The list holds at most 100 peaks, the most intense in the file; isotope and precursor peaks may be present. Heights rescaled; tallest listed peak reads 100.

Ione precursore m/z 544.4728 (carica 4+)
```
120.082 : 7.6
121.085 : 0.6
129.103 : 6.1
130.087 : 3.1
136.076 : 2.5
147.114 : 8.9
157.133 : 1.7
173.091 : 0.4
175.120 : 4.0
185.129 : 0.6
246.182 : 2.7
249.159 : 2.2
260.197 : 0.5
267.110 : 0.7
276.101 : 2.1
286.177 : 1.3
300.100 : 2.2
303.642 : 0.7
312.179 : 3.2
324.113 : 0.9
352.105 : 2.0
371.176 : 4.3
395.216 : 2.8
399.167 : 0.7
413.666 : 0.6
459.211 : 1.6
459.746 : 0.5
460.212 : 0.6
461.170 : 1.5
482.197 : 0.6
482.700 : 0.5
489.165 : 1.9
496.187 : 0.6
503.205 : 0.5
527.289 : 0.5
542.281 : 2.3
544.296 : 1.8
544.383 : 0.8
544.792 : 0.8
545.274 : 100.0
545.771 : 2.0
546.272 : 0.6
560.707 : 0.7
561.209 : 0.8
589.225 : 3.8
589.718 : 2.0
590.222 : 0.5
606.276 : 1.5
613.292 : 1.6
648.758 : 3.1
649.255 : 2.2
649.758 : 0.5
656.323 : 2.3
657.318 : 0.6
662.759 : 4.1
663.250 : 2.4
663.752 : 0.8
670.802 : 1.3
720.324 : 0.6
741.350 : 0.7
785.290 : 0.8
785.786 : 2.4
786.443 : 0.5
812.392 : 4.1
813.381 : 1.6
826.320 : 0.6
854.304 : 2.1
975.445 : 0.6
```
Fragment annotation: 120.082 F immonium; 121.085 F immonium isotope; 175.120 y1+; 303.642 y4++; 312.179 y2+; 324.113 a3+; 352.105 b3+; 395.216 y3-CH4SO+; 459.211 y3+; 460.212 y3+ isotope; 461.170 a4+; 489.165 b4+; 496.187 b8++; 503.205 int HHNN; 542.281 y4-CH4SO+; 560.707 b9++; 561.209 b9++ isotope; 589.225 b10++; 606.276 y4+; 656.323 y5-CH4SO+; 662.759 b11++; 720.324 y5+; 785.290 b13++; 854.304 b7+
Possible sequences: {"C[Pyro-carbamidomethyl]AHHNNHHEGFMNFM[Oxidation]HR": "70%", "another sequence or form": "30%"}

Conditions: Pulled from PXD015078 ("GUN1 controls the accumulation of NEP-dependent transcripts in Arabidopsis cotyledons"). The sample under study is from Arabidopsis thaliana. Sample conditions: strain: Col-0; genotype: wild type; material: seedlings (cotyledons); treatment: lincomycin; time: 6 days after sowing; extract: soluble protein fraction. Enzyme: trypsin. The measurements were made on Q Exactive.